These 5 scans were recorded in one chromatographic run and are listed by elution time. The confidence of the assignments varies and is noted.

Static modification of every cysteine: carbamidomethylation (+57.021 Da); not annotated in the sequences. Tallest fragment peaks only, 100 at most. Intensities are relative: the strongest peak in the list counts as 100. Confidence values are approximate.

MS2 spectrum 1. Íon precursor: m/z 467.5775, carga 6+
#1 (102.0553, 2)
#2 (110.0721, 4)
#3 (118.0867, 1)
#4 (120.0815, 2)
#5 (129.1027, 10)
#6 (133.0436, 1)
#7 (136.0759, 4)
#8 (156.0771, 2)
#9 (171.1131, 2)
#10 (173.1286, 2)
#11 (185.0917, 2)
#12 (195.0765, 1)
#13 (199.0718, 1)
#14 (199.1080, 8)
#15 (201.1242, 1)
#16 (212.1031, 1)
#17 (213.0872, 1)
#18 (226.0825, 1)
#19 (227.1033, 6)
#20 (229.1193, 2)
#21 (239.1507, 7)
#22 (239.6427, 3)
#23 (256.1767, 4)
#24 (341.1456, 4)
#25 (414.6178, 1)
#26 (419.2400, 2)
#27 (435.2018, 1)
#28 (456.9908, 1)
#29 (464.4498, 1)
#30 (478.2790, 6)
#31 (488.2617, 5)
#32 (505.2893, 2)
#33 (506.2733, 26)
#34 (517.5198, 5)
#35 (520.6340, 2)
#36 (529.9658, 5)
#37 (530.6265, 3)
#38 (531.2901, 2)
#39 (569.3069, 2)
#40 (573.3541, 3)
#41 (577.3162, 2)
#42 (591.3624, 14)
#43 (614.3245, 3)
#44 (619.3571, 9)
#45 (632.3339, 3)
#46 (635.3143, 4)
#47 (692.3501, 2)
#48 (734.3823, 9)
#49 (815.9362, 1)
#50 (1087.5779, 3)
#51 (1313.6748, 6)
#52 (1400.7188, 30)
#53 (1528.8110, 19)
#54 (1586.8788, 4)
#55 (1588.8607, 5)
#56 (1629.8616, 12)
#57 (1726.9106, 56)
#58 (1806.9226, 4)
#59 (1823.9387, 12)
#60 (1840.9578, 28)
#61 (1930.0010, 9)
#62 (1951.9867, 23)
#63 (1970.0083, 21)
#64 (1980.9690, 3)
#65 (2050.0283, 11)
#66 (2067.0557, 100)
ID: VRYSLDPENPTKSCKSRGSNLRVH
Probability: 99%
Formula: C117H194N40O38S
Calculated mass: 2799.4198 Da
Ion assignments: [(102.0553, "imm E"), (110.0721, "imm H"), (133.0436, "imm C(cam)"), (136.0759, "imm Y"), (156.0771, "y1"), (171.1131, "PT-CO internal"), (173.1286, "SL-CO internal"), (185.0917, "DP-CO internal"), (199.1080, "PT internal"), (201.1242, "SL internal"), (212.1031, "NP internal"), (213.0872, "DP internal"), (227.1033, "PE internal"), (229.1193, "LD internal"), (239.1507, "b2-NH3"), (256.1767, "b2"), (341.1456, "PEN internal"), (419.2400, "b3"), (478.2790, "a4"), (488.2617, "b4-H2O"), (506.2733, "b4"), (591.3624, "a5"), (614.3245, "y16+++"), (619.3571, "b5"), (692.3501, "b12-NH3++"), (734.3823, "b6"), (1313.6748, "y11"), (1400.7188, "b12"), (1528.8110, "y13"), (1629.8616, "y14"), (1726.9106, "y15"), (1823.9387, "y16-NH3"), (1840.9578, "y16"), (1951.9867, "y17-H2O"), (1970.0083, "y17"), (2050.0283, "y18-NH3"), (2067.0557, "y18")]

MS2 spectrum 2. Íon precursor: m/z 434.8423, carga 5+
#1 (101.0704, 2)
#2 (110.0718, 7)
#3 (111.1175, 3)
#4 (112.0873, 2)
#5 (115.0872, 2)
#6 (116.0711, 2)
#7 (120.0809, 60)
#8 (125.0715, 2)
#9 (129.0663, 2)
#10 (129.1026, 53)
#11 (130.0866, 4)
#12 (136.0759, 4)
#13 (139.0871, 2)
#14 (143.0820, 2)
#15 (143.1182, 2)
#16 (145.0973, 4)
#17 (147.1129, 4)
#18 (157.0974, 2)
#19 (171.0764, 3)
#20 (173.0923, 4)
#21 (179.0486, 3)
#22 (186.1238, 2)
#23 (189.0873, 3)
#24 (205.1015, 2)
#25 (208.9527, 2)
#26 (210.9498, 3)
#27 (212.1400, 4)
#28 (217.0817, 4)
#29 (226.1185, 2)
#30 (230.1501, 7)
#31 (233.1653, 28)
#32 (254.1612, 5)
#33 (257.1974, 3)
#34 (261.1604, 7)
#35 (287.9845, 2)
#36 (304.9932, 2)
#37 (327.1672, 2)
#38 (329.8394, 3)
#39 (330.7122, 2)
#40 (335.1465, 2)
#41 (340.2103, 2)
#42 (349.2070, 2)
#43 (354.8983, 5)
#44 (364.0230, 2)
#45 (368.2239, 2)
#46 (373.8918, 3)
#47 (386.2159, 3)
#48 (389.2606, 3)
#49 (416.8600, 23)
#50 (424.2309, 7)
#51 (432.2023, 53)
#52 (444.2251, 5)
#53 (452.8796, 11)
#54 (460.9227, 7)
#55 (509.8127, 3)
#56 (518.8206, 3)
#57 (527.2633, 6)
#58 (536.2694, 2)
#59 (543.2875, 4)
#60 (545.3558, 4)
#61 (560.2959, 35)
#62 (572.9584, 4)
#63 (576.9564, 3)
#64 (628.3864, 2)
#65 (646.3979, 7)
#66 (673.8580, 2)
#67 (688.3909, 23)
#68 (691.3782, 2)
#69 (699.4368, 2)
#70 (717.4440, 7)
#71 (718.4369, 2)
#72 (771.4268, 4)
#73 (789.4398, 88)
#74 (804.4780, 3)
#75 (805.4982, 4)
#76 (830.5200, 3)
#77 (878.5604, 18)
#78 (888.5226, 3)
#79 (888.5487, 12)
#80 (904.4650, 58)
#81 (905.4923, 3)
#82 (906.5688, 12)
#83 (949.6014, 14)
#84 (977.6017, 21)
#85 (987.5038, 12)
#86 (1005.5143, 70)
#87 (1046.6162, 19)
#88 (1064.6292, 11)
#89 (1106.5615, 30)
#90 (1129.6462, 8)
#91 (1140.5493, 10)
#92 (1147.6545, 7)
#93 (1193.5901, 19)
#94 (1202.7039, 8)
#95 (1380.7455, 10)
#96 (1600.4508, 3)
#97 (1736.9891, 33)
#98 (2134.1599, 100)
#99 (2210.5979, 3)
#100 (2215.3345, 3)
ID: FLKRLFTASTTDTKKPRC
Probability: 99%
Formula: C96H160N28O27S
Calculated mass: 2169.1728 Da
Ion assignments: [(112.0873, "imm R-NH3"), (120.0809, "imm F"), (145.0973, "TA-CO internal"), (171.0764, "ST-H2O internal"), (173.0923, "TA internal"), (179.0486, "y1"), (186.1238, "b3-H2O++"), (189.0873, "ST internal"), (212.1400, "TK-H2O internal"), (217.0817, "TD internal"), (230.1501, "TK internal"), (233.1653, "a2"), (254.1612, "PR internal"), (257.1974, "KK internal"), (261.1604, "b2"), (335.1465, "y2"), (386.2159, "y6-H2O++"), (389.2606, "b3"), (432.2023, "y3"), (444.2251, "y7-NH3++"), (545.3558, "b4"), (560.2959, "y4"), (688.3909, "y5"), (691.3782, "b12++"), (771.4268, "y6-H2O"), (789.4398, "y6"), (805.4982, "b6"), (878.5604, "a7"), (888.5487, "b7-H2O"), (904.4650, "y7"), (906.5688, "b7"), (949.6014, "a8"), (977.6017, "b8"), (987.5038, "y8-H2O"), (1005.5143, "y8"), (1046.6162, "b9-H2O"), (1064.6292, "b9"), (1106.5615, "y9"), (1147.6545, "b10-H2O"), (1193.5901, "y10")]

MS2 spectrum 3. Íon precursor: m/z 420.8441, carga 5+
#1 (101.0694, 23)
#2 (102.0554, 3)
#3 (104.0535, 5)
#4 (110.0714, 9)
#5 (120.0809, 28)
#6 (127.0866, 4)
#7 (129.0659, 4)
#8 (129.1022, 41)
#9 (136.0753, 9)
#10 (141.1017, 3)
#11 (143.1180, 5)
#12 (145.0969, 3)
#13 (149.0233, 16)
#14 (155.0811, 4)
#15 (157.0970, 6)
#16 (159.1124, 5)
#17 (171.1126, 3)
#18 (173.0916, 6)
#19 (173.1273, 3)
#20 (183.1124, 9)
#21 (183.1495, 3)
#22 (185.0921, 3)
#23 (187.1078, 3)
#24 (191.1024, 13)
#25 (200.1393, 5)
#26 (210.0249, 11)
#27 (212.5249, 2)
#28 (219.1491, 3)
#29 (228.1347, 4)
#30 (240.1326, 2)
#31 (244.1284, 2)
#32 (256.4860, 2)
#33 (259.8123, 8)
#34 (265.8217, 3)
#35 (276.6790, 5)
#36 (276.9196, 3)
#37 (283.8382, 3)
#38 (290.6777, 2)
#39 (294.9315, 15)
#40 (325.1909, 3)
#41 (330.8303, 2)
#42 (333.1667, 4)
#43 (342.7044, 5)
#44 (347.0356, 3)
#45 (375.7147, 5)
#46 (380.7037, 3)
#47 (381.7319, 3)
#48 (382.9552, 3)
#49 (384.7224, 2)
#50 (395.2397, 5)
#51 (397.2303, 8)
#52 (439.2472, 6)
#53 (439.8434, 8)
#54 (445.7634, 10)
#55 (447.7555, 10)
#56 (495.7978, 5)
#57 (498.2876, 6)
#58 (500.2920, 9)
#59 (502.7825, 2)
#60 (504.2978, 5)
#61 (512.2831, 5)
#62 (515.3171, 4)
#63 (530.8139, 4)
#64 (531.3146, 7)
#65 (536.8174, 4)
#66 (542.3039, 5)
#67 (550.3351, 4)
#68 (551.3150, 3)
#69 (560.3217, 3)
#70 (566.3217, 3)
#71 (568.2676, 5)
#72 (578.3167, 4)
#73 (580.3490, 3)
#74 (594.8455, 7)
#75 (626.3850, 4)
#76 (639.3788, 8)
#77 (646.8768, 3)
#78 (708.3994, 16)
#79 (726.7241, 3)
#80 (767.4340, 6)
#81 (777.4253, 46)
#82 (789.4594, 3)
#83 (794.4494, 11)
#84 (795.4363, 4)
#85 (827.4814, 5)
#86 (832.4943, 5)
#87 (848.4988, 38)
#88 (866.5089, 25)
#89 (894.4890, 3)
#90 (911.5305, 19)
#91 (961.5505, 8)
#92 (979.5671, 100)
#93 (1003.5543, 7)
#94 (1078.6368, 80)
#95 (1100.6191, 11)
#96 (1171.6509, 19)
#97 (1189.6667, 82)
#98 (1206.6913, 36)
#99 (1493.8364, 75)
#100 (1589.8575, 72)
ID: PSKGPLQSVQVFGRKKTATA
Probability: 99%
Formula: C93H158N28O27
Calculated mass: 2099.1851 Da
Ion assignments: [(101.0694, "imm Q"), (120.0809, "imm F"), (127.0866, "GP-CO internal"), (155.0811, "GP internal"), (157.0970, "b3++"), (159.1124, "SV-CO internal"), (173.0916, "y2-H2O"), (185.0921, "b2"), (187.1078, "SV internal"), (191.1024, "y2"), (200.1393, "VQ-CO internal"), (228.1347, "VQ internal"), (244.1284, "y3-H2O"), (290.6777, "b6++"), (439.2472, "b9-NH3++"), (447.7555, "b9++"), (502.7825, "b10-H2O++"), (530.8139, "y10-H2O++"), (531.3146, "y10-NH3++"), (580.3490, "b6"), (594.8455, "y11-H2O++"), (639.3788, "y18+++"), (708.3994, "b7"), (777.4253, "b8-H2O"), (795.4363, "b8"), (832.4943, "y8"), (911.5305, "b17-NH3++"), (961.5505, "y9-H2O"), (979.5671, "y9"), (1078.6368, "y10"), (1189.6667, "y11-NH3"), (1206.6913, "y11")]

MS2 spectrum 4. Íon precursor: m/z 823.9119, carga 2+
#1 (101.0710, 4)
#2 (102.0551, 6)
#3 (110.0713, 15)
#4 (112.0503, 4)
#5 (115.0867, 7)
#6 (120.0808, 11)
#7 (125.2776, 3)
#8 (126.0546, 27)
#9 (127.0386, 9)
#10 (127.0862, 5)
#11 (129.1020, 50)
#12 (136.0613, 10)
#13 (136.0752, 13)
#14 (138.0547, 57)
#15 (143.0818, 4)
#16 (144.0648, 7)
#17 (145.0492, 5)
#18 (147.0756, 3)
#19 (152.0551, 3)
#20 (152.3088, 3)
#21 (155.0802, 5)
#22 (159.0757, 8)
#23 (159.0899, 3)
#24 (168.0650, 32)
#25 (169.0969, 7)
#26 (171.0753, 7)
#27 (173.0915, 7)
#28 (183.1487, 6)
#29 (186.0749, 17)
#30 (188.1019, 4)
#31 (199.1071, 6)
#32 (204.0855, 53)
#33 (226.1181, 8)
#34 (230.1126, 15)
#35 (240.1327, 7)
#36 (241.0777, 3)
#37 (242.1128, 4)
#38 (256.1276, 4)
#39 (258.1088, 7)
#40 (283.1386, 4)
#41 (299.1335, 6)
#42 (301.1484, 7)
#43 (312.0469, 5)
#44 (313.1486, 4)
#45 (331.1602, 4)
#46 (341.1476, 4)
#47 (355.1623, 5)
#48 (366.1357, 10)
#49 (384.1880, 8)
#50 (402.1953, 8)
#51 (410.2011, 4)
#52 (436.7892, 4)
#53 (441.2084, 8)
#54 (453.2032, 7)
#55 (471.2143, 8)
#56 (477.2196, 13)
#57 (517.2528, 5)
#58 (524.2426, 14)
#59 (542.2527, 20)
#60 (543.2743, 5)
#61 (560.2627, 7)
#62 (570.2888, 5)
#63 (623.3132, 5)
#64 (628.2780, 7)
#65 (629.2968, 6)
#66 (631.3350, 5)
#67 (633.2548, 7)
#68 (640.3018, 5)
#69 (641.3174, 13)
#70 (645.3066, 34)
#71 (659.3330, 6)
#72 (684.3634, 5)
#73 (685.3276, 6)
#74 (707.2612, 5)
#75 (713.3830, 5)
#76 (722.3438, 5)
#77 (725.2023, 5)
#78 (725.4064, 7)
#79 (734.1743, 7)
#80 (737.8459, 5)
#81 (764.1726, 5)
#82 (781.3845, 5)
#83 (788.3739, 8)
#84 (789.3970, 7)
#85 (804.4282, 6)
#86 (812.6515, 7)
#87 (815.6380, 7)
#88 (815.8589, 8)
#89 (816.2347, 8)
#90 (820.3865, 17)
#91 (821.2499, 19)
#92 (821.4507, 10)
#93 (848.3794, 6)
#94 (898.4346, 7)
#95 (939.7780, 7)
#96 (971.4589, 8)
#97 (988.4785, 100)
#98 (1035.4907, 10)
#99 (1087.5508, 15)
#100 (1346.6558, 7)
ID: SAAATSAVPAPNHQPEV
Probability: 90%
Formula: C70H111N21O25
Calculated mass: 1645.8060 Da
Ion assignments: [(101.0710, "imm Q"), (102.0551, "imm E"), (110.0713, "imm H"), (159.0757, "b2"), (230.1126, "b3"), (283.1386, "b4-H2O"), (301.1484, "b4"), (331.1602, "AATS internal"), (384.1880, "b5-H2O"), (402.1953, "b5"), (471.2143, "b6-H2O"), (477.2196, "PNHQ internal"), (542.2527, "b7-H2O"), (560.2627, "b7"), (623.3132, "y12++"), (631.3350, "a8"), (641.3174, "b8-H2O"), (645.3066, "PAPNHQ internal"), (659.3330, "b8"), (820.3865, "y7"), (971.4589, "y9-NH3"), (988.4785, "y9"), (1087.5508, "y10"), (1346.6558, "y13")]

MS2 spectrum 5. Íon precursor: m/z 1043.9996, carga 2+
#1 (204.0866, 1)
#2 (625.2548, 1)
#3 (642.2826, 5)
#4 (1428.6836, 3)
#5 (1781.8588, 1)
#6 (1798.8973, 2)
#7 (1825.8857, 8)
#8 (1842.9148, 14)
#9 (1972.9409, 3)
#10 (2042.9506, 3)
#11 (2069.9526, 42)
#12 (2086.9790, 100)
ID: (ac)-SDTPASTFGGRRAVPPNNSN
Probability: 60%
Ion assignments: [(625.2548, "y6-NH3"), (642.2826, "y6"), (1428.6836, "b14-NH3"), (1825.8857, "y18-NH3"), (1842.9148, "y18"), (2086.9790, "precursor")]

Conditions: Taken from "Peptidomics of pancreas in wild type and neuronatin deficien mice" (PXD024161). Sample: Mus musculus. The study asks whether loss of the imprinted gene neuronatin (Nnat) changes the processing of insulin and other bioactive peptides in the pancreas. Pancreas peptidomes from wild type littermates and Nnat-deficient mice carrying a paternal null allele were compared. Pancreas biopsies (~20 mg) homogenised in 6 M guanidine HCl, acetonitrile precipitation, HLB solid phase extraction, reduction and alkylation; nano LC on Ultimate 3000 with Q Exactive Plus Orbitrap, identification with Peaks against mouse SwissProt. Conditions of this sample: material: pancreas; extract: peptides, guanidine HCl extraction and solid phase extraction, reduced and alkylated. Which protease was used? None; the peptides were measured undigested.